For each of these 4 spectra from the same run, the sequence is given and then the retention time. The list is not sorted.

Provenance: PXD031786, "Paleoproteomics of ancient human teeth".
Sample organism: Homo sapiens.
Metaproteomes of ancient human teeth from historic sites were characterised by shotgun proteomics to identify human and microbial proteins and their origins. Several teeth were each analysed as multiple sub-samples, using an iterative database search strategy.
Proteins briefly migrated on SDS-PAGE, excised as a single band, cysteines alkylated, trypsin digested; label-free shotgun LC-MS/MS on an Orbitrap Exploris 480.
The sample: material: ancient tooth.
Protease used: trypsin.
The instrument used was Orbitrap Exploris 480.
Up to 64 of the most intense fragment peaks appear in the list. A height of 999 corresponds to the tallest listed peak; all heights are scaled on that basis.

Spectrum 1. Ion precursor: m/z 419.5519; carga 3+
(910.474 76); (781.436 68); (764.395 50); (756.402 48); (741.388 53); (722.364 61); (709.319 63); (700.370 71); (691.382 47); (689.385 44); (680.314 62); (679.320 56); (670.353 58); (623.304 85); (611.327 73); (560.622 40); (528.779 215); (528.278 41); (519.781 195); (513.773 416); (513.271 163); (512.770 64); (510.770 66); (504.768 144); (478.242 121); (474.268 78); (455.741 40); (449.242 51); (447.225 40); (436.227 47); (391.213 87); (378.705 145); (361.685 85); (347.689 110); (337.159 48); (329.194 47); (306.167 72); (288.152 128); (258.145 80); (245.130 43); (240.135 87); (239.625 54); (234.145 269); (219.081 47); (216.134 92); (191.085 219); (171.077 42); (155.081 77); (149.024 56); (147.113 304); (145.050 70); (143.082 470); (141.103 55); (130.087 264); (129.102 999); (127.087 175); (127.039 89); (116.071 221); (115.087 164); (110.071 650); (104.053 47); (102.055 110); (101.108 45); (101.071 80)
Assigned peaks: 101.071 is immonium Q, 101.108 is immonium K, 102.055 is immonium E, 104.053 is immonium M, 110.071 is immonium H, 129.102 is y1-H2O+, 130.087 is y1-NH3+, 147.113 is y1+, 191.085 is a2+, 219.081 is b2+, 258.145 is y2-NH3+, 306.167 is y5++, 447.225 is y8-NH3++, 455.741 is y8++, 474.268 is y4+, 611.327 is y5+, 781.436 is y7+, 910.474 is y8+
Potential peptides: {"SMKEGIHAQQK": "99%"}
Eluted at 6.6 min

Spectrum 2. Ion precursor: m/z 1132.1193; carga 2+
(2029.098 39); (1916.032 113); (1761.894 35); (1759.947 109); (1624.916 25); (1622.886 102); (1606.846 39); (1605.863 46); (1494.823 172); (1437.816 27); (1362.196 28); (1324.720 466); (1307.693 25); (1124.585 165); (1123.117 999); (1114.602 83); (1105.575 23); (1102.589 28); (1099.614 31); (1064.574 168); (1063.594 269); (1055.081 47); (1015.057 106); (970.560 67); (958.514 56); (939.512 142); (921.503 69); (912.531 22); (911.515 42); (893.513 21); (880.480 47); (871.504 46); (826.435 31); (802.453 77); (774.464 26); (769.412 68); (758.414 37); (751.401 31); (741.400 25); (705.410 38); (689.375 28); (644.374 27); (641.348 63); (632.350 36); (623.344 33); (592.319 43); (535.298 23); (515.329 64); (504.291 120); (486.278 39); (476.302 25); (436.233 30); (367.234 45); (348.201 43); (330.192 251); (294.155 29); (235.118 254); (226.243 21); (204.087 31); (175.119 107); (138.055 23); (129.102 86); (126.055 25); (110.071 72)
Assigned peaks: 110.071 is immonium H, 175.119 is y1+, 235.118 is b2+, 294.155 is internal K[Formyl]H, 330.192 is b3-H2O+, 348.201 is b3+, 367.234 is internal PIK[Formyl], 436.233 is internal HQGL, 486.278 is b4-H2O+, 504.291 is b4+, 515.329 is y4+, 535.298 is internal IK[Formyl]HQ, 623.344 is b5-H2O+, 632.350 is internal PIK[Formyl]HQ, 641.348 is b5+, 644.374 is y5+, 689.375 is internal PIK[Formyl]HQG, 741.400 is y6-NH3+, 751.401 is b6-H2O+, 758.414 is y6+, 769.412 is b6+, 826.435 is b7+, 871.504 is y7+, 880.480 is y15++, 911.515 is a8+, 921.503 is b8-H2O+, 939.512 is b8+, 958.514 is y16++, 970.560 is y8+, 1015.057 is y17++, 1055.081 is y18-NH3++, 1063.594 is y18++, 1099.614 is y9+, 1123.117 is p-H2O++, 1307.693 is y11-NH3+, 1324.720 is y11+, 1437.816 is y12+, 1494.823 is y13+, 1605.863 is y14-NH3+, 1622.886 is y14+, 1759.947 is y15+, 1916.032 is y16+, 2029.098 is y17+
Potential peptides: {"HPIK[Formyl]HQGLPQEVLNENLLR": "90%"}
Eluted at 22.0 min

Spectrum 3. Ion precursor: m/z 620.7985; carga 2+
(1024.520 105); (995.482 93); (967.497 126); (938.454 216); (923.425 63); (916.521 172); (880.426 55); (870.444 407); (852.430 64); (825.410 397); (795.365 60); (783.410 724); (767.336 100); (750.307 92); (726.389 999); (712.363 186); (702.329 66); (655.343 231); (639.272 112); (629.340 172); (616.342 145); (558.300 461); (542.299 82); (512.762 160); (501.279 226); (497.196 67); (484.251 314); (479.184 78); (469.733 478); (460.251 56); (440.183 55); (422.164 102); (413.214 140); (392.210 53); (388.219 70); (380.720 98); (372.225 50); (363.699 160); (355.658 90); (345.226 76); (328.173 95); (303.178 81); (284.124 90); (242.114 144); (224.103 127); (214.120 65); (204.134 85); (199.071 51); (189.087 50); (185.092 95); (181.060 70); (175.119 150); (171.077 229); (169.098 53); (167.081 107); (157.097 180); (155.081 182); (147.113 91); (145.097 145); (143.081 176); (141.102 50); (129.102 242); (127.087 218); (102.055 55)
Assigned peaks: 102.055 is a1+, 127.087 is internal GP-CO, 141.102 is internal PA-CO, 155.081 is internal GP, 157.097 is internal PS-CO, 167.081 is internal PS-H2O, 169.098 is internal PA, 175.119 is y1+, 185.092 is internal PS, 189.087 is a2+, 199.071 is b2-H2O+, 224.103 is internal SGP-H2O, 242.114 is internal SGP, 303.178 is y3+, 363.699 is y8++, 392.210 is y9++, 440.183 is b5-H2O+, 484.251 is y11++, 497.196 is b6-H2O+, 501.279 is y5+, 512.762 is y12++, 558.300 is y6+, 629.340 is y7+, 726.389 is y8+, 783.410 is y9+, 852.430 is y10-H2O+, 870.444 is y10+, 967.497 is y11+, 1024.520 is y12+
Potential peptides: {"ESGPSGPAGPTGAR": "99%"}
Eluted at 8.9 min

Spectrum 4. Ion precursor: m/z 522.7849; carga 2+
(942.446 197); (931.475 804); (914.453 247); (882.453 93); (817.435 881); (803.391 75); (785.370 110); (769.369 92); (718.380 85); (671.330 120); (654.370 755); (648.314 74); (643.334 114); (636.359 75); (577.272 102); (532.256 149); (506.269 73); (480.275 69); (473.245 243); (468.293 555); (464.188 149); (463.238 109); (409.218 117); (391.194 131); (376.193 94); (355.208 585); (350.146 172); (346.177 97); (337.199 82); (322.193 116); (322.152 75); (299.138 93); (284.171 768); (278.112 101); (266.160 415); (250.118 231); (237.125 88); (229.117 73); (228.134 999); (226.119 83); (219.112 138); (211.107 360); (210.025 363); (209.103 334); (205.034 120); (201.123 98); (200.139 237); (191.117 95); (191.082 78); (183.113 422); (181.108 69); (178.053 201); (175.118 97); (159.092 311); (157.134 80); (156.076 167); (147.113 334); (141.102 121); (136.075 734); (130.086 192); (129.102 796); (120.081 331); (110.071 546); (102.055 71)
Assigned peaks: 110.071 is immonium H, 129.102 is y1-H2O+, 130.086 is y1-NH3+, 136.075 is immonium Y, 147.113 is y1+, 159.092 is immonium W, 181.108 is internal AH-CO, 200.139 is a2+, 209.103 is internal AH, 211.107 is b2-NH3+, 228.134 is b2+, 250.118 is internal NY-CO, 266.160 is y2-H2O+, 278.112 is internal NY, 284.171 is y2+, 322.152 is internal YW-CO, 337.199 is y3-H2O+, 350.146 is internal YW, 355.208 is y3+, 391.194 is b3+, 409.218 is y6++, 464.188 is internal NYW, 468.293 is y4+, 577.272 is b4+, 654.370 is y5+, 817.435 is y6+, 914.453 is y7-NH3+, 931.475 is y7+
Potential peptides: {"INYWLAHK": "99%"}
Eluted at 21.6 min